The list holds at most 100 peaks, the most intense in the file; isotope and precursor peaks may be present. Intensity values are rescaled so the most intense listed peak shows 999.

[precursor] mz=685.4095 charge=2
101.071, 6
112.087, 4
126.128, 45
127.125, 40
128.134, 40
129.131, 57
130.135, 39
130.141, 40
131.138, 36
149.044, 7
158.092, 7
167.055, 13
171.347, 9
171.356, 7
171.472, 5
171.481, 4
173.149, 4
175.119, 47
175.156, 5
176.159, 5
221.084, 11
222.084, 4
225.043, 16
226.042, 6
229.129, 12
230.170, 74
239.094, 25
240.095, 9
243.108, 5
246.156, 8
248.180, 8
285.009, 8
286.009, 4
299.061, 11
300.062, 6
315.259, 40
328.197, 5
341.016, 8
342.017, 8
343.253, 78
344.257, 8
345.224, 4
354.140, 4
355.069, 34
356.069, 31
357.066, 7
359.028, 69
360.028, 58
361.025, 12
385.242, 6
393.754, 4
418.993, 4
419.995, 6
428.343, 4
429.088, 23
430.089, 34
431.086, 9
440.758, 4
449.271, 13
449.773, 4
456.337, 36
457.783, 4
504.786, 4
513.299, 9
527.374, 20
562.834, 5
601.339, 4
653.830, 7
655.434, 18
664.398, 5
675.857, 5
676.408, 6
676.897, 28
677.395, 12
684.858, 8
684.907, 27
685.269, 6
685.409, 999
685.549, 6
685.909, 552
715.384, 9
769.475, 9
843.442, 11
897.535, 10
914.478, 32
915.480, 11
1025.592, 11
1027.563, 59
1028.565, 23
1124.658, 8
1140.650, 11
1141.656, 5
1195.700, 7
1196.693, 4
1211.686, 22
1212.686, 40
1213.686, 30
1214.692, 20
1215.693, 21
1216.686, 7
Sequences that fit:
1. [TMT6plex]-IIAQNQQVAR: very strong
Modified residues: a TMT 6/10/11-plex tag on the N-terminus
Molecular formula: C56[13C]4H105N18[15N]O17
Mass error: +0.3 ppm
Intensity explained: 77%
Bonds covered: 9 of 9
Residues whose order the peaks leave open: none
Fragment annotation: y1 175.12 | y2 246.16 | y3 345.22 | y5 601.34 | y6 715.38 | y7 843.44 | y8 914.48 | y9 1027.56 | b1 343.25 | b2 456.34 | b3 527.37 | b4 655.43 | b5 769.48 | b6 897.54 | b7 1025.59 | b8 1124.66 | b9 1195.70 | y1-NH3 158.09 | y2-NH3 229.13 | y3-NH3 328.20 | a1 315.26 | a2 428.34 | precursor-H2O^2 676.41 | precursor-NH3^2 676.90 | precursor^2 685.41 | internal-QN 243.11 | Imm-Q 101.07 | Imm-R-NH3 112.09 | whole tag 230.17 | reporter ion 126.13 | reporter ion 127.13 | reporter ion 128.13 | reporter ion 129.13 | reporter ion 130.14 | reporter ion 130.14 | reporter ion 131.14 | b1+i 344.26 | precursor-NH3^2+i 677.40 | precursor^2+i 685.91 | y8+i 915.48 | y9+i 1028.57

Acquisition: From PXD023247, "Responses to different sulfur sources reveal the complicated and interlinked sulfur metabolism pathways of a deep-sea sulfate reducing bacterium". The material is from Oceanidesulfovibrio marinus. The sample: run type: fraction series; strain: CS1; material: cells. The proteins had been digested by trypsin. Peptides were fragmented with HCD and the spectra were recorded on Q Exactive Plus.